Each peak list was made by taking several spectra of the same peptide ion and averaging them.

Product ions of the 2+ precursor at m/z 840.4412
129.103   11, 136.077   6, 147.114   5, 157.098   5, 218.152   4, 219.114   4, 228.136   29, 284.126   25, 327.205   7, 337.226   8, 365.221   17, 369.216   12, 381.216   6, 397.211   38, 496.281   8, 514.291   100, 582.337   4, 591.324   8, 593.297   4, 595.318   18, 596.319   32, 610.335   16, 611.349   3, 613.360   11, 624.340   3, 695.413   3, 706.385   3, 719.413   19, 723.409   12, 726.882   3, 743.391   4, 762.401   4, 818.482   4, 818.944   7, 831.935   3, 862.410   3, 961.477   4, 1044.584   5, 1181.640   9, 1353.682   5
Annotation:
| m/z | ion |
|---|---|
| 129.103 | a(1) |
| 136.077 | Imm-Y |
| 147.114 | y(1) |
| 157.098 | b(1) |
| 218.152 | y(2) |
| 228.136 | b(2) |
| 327.205 | b(3) |
| 381.216 | y(3) |
| 591.324 | y(11)^2+ |
| 719.413 | y(7) |
| 726.882 | y(14)^2+ |
| 762.401 | y(15)^2+ |
| 818.482 | y(8) |
| 831.935 | precursor-NH3^2+ |
| 862.410 | b(8) |
| 961.477 | b(9) |
| 1181.640 | y(11) |
| 1353.682 | y(13) |
Assignment: [Carbamyl]-LAVGDPEHVPAGIYAK (99%)
Modified residues: carbamylation on the N-terminus
Elemental formula: C76H118N20O23
Monoisotopic mass: 1678.8679 Da
Share of listed intensity explained: 29%
Backbone bonds with an ion: 9 of 15

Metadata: The sample was obtained from Escherichia coli. Which fragmentation method? HCD.